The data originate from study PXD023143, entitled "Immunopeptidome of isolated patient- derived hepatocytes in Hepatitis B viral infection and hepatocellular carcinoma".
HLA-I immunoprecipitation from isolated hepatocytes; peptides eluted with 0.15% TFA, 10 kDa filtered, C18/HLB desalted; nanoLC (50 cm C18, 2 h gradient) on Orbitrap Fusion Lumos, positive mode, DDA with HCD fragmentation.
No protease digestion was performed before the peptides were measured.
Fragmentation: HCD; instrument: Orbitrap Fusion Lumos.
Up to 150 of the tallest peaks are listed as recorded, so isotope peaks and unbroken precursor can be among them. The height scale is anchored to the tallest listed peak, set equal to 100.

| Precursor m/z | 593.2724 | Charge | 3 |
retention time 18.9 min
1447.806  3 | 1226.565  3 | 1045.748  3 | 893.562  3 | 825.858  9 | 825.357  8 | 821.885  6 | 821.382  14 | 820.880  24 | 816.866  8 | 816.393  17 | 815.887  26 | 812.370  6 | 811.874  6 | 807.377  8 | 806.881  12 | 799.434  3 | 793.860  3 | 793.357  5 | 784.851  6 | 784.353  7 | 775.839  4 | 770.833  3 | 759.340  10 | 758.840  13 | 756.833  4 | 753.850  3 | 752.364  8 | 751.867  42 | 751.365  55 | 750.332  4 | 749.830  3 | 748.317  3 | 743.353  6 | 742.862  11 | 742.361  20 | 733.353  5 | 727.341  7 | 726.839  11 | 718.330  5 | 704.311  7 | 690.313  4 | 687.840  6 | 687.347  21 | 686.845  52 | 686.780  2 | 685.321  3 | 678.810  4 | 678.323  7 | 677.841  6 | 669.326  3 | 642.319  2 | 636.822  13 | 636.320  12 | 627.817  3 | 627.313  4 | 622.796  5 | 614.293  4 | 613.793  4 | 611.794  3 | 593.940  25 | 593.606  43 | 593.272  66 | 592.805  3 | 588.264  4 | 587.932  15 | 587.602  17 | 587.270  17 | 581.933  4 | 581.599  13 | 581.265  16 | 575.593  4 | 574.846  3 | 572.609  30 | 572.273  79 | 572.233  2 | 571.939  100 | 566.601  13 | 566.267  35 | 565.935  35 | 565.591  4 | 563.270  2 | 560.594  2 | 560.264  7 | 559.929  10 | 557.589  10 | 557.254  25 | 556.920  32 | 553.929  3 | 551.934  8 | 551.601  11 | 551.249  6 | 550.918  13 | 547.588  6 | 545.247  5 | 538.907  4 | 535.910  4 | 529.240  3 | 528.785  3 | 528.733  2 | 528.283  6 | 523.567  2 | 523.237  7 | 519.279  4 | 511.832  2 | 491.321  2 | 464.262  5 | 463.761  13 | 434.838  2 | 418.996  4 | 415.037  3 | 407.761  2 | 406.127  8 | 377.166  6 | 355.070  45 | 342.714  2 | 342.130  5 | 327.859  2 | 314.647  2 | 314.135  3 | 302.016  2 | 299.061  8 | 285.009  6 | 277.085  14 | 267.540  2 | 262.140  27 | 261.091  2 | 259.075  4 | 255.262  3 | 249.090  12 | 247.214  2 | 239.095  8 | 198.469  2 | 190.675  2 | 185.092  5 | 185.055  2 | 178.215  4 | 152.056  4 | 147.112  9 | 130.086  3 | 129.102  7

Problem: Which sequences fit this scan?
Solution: M[Oxidation]EETSEEKRHKDDK [99%]

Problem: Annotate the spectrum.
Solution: [(129.102, "y1-H2O"), (130.086, "y1-NH3"), (147.112, "y1"), (249.090, "a2"), (259.075, "b2-H2O"), (262.140, "y2"), (277.085, "b2"), (342.130, "b3-CH4SO"), (377.166, "y3"), (406.127, "b3"), (463.761, "y7 2+"), (464.262, "y7 2+ 13C"), (519.279, "y8-H2O 2+"), (528.283, "y8 2+"), (528.785, "y8 2+ 13C"), (571.939, "prec-CH4SO 3+"), (572.273, "prec-CH4SO 3+ 13C"), (572.609, "prec-CH4SO 3+ 13C2"), (587.270, "prec-H2O 3+"), (587.602, "prec-H2O 3+ 13C"), (587.932, "prec-H2O 3+ 13C2"), (588.264, "prec-H2O 3+ 13C3"), (593.272, "prec 3+"), (593.606, "prec 3+ 13C"), (593.940, "prec 3+ 13C2"), (627.313, "y10-H2O 2+"), (627.817, "y10-H2O 2+ 13C"), (636.320, "y10 2+"), (636.822, "y10 2+ 13C"), (642.319, "y5"), (677.841, "y11-H2O 2+"), (686.845, "y11 2+"), (687.347, "y11 2+ 13C"), (742.361, "y12-H2O 2+"), (742.862, "y12-H2O 2+ 13C"), (749.830, "b12-H2O 2+"), (750.332, "b12-H2O 2+ 13C"), (751.365, "y12 2+"), (751.867, "y12 2+ 13C"), (752.364, "y12 2+ 13C2"), (758.840, "b12 2+"), (759.340, "b12 2+ 13C"), (806.881, "y13-H2O 2+"), (807.377, "y13-H2O 2+ 13C"), (815.887, "y13 2+"), (816.393, "y13 2+ 13C")]

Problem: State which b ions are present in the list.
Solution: b2, b3 and b12.